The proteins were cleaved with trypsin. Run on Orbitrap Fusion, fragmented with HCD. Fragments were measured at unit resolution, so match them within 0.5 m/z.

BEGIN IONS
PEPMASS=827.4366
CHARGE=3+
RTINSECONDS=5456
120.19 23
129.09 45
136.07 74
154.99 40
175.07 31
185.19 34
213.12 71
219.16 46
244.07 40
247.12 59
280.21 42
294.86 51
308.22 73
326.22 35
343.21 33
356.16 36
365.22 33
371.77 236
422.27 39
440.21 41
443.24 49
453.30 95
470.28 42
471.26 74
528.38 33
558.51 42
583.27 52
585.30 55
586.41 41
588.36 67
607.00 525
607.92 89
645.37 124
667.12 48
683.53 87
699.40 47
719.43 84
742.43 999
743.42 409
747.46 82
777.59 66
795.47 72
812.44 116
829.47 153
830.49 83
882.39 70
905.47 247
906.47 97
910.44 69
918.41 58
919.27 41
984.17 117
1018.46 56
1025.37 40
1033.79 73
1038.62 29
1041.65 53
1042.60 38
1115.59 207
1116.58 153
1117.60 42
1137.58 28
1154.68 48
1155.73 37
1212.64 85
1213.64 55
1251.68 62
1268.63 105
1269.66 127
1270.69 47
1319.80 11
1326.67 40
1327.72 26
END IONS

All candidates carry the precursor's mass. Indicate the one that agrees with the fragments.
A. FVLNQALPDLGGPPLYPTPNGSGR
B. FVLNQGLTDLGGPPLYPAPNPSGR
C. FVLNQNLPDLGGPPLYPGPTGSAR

C = FVLNQNLPDLGGPPLYPGPTGSAR. The b and y ions that match come to 3 for A, 5 for B and 22 for C.

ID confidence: 99%
Explained peaks:
* 175.07 = y1
* 588.36 = y6
* 645.37 = y7
* 742.43 = y8
* 371.77 = y8^2+
* 905.47 = y9
* 453.30 = y9^2+
* 1018.46 = y10
* 1115.59 = y11
* 1212.64 = y12
* 607.00 = y12^2+
* 1269.66 = y13
* 1326.67 = y14
* 247.12 = b2
* 829.47 = b7
* 1041.65 = b9
* 1154.68 = b10
* 1268.63 = b12
* 683.53 = b13^2+
* 585.30 = b5-NH3
* 699.40 = b6-NH3
* 812.44 = b7-NH3
* 1137.58 = b10-NH3
* 219.16 = a2
* 136.07 = imm Y
* 743.42 = y8 isotope
* 830.49 = b7 isotope
* 906.47 = y9 isotope
* 1042.60 = b9 isotope
* 1116.58 = y11 isotope
* 1155.73 = b10 isotope
* 1213.64 = y12 isotope
* 1270.69 = y13 isotope
* 1327.72 = y14 isotope